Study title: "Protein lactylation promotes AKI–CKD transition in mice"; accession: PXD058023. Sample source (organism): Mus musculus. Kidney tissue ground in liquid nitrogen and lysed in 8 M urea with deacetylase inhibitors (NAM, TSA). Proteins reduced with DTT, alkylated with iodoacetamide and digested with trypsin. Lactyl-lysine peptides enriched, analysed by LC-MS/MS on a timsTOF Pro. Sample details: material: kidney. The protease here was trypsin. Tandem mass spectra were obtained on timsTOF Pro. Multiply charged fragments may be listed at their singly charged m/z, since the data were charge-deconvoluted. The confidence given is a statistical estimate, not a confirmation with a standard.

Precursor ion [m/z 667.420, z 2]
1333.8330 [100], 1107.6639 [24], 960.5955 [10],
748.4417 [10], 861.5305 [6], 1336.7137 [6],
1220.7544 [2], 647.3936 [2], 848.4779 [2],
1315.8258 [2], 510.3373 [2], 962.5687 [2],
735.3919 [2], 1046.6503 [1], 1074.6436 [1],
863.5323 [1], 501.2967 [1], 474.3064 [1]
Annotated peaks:
510.3373	y4
647.3936	y5 +H
748.4417	y6 +T
861.5305	y7 +I
960.5955	y8 +V
1107.6639	y9 +F
1220.7544	y10 +I
1074.6436	b9
1046.6503	a9
1333.8330	parent
Proposed sequence: IIFVITHHLLK (prob. 0.99)
Molecular formula: C66H108N16O13
Calculated mass: 1332.8282 Da
Share of listed intensity explained: 90%
Protein's organism: Mus musculus
Neutral mass: 1332.825 Da
Stretches of unproven order: H8-L9, L10-K11